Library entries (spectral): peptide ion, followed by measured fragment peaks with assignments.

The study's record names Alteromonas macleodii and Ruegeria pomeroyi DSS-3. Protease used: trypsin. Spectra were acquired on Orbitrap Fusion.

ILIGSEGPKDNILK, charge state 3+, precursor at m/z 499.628
155.0813 3 int(GP)
171.1126 9 int(IG)
175.1187 8
183.1491 3
187.1075 18
199.1803 100 a2
211.1438 4
215.1016 3
217.0818 3 int(SE)
222.6555 3
226.1545 6 int(PK)
227.1751 35 b2
240.1337 3 int(IGS-H2O)
242.1860 4 y2-H2O
256.0924 4 int(GSE-H2O)
258.1443 5 int(IGS)
260.1966 23 y2
274.1029 3 int(GSE)
283.1755 3 int(GPK)
284.1241 4 int(EGP)
343.1601 3 int(DNI)
369.1759 3
387.1872 3 int(IGSE)
398.2034 3 int(GPKD)
435.7179 3
442.7634 12 y8²⁺
449.7156 3
487.3238 8 y4
492.2612 6
503.2999 3
507.2847 3 y9²⁺
512.2464 3
550.8002 9 y10²⁺
568.3103 5 int(PKDNI)
570.3069 3 y11-H2O²⁺
579.3110 41 y11²⁺
597.3376 3
602.3517 5 y5
608.3751 9
625.3297 10
626.8480 4 y12-H2O²⁺
635.8528 45 y12²⁺
656.3846 3
671.2971 4
681.3916 5 int(PKDNIL)
692.3950 10 y13²⁺
738.4135 7
754.3690 3
784.3815 4
785.3408 10
827.4984 10 y7
841.4030 4
870.4315 4
880.4135 3
884.5187 18 y8
898.4250 27
983.5162 4
993.4969 3
994.4854 3
1011.5100 24
1013.5350 7
1100.5928 4 y10
1124.5928 9 b11
1157.6141 16 y11
ID confidence: 99%

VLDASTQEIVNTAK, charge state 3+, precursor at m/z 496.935
153.0658 8
159.0762 44
159.0914 26
159.1121 12
171.0765 10
171.1127 11
173.1284 7
175.1189 17
185.1648 79 a2
187.0711 24 int(DA)
197.1283 10
198.0870 8 int(NT-H2O)
199.1804 12
201.1233 10 y2-NH3
204.1342 34
213.1596 35 b2
214.1185 13 int(VN)
215.1391 11
216.0973 16 int(NT)
216.1137 13
218.1497 27 y2
229.1182 22 int(LD)
230.1129 12 int(TQ)
241.0816 13
244.1087 20
256.0925 19 int(DAS-H2O)
258.1082 11 int(QE)
272.1599 21
274.1031 11 int(DAS)
276.1446 17
297.1549 13 int(VNT-H2O)
300.1557 14 int(LDA)
315.1660 13 int(VNT)
319.1971 32 y3
328.1862 33 b3
339.1299 11
355.1606 9
357.1400 10
361.2194 21
368.1922 8
369.1756 10
376.1827 8
399.0627 7
399.2245 17 b4
415.2346 9
416.2145 16 y4-NH3
433.2406 61 y4
468.2453 9 b5-H2O
474.3033 9
490.2247 13
524.7390 9
532.3093 100 y5
553.2488 31
609.7906 20
618.3219 12
645.3925 52 y6
733.3463 18
756.4265 10 y7-H2O
774.4358 50 y7
844.3878 12
862.3898 25
885.4736 14 y8-NH3
930.4893 10
1105.4897 17
ID confidence: 99%

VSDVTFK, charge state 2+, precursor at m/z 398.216
158.0920 7
159.1126 39 a2
175.0870 5
175.1187 51
183.1132 5
183.1489 15
186.0885 6
187.1074 28 b2
201.0866 6
201.1232 11
203.0656 6
203.1181 6
209.1035 5
211.1445 5
215.1028 5
221.1275 12
233.0915 14
246.1814 6
251.1015 14
260.1984 5
267.1108 6
276.1702 7 y2-H2O
279.0965 8
284.1250 6 b3-H2O
287.1356 6
294.1808 49 y2
298.1399 10 int(DVT-H2O)
302.1339 14 b3
304.1623 6
306.1821 9
316.1519 8 int(DVT)
319.1212 8
320.1258 8
322.1516 6
360.1531 5
367.1981 26
385.1719 18
395.2284 40 y3
401.1457 6
403.1820 18 int(SDVT)
405.2108 19
429.2529 5
446.2636 7
466.7324 5
474.1981 7
485.2722 6
494.2970 26 y4
503.2836 8
514.2982 10
518.2916 41
532.2363 10
536.3193 5
539.2753 13
543.2887 6
570.3023 5
609.3240 30 y5
611.3483 9
615.3945 8
633.3198 44
650.3491 6
660.3336 13
678.3439 6 y6-H2O
696.3549 100 y6
742.3872 5
ID confidence: 99%

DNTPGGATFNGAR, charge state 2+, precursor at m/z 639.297
152.0562 2
153.1017 3
155.0814 11 int(PG)
158.0920 5 y1-NH3
171.1129 7
175.1186 22 y1
181.0969 19
185.0554 8
185.1644 2
195.0392 4
197.1280 2
202.0826 8 a2
203.1171 6
212.0671 8 b2-H2O
212.1022 10 int(PGG)
213.0508 10 b2-NH3
214.1545 2
228.0976 2
230.0768 58 b2
238.1185 7
247.0742 2
250.0823 2
251.1199 4
255.1447 7
256.0917 9
267.1089 4
268.0922 6
274.1029 7
283.1393 11 int(PGGA)
285.1192 13
294.1788 4
303.1288 2 a3
303.1771 9 y3
313.1140 5 b3-H2O
314.0974 3 b3-NH3
331.1248 11 b3
366.1767 7
400.1932 2 y4-NH3
417.2169 7 y4
437.2345 2
465.2300 6 y10-H2O²⁺
474.2387 59 y10²⁺
501.2849 4
515.7569 10 y11-H2O²⁺
524.7634 6 y11²⁺
564.2877 13 y5
590.3079 2
665.3345 25 y6
677.3456 5
712.3777 2
712.8812 2
736.3702 7 y7
776.4002 2
793.3941 31 y8
807.4266 2
833.4107 3
850.4133 53 y9
873.4680 23
930.4703 11
947.4664 100 y10
1048.5046 2 y11
1058.5878 2
1108.3368 2
1243.6648 7
ID confidence: 99%

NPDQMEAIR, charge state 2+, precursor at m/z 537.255
155.0812 8
158.0922 14 y1-NH3
167.0813 7
173.0920 26
173.1283 29
175.1188 60 y1
184.1078 13 a2
185.0918 13 int(PD-CO)
195.0762 31 b2-NH3
200.1027 7
201.0868 25
204.1341 16
212.1027 19 b2
213.0867 17 int(PD)
223.0709 6
243.1322 5
244.0927 9 int(DQ)
250.0818 5
251.0654 10
268.0923 25
271.1755 6 y2-NH3
288.2027 17 y2
292.0921 28
293.0757 67
309.1189 8 b3-H2O
310.1022 19 b3-NH3
319.1608 14
327.1292 8 b3
328.1624 7
341.1452 14 int(PDQ)
351.1295 8
359.2394 58 y3
365.1897 7 y6-H2O²⁺
379.1234 11
417.1409 10
421.1347 6
432.2450 11
438.1605 8 b4-NH3
470.2711 16 y4-H2O
471.7226 8 y8-NH3²⁺
480.2340 36 y8²⁺
488.2824 75 y4
493.1376 5
502.2833 5
510.7316 8
511.7183 9
519.7368 11
520.2307 27
545.3293 6
603.3322 6
619.3220 65 y5
656.3611 6
673.3890 5
703.3372 15
729.3699 16 y6-H2O
730.3556 36 y6-NH3
747.3799 100 y6
759.4175 11
844.4017 6 y7-H2O
845.3862 8 y7-NH3
862.4072 74 y7
872.3821 5
888.4590 6
959.4587 8 y8
ID confidence: 99%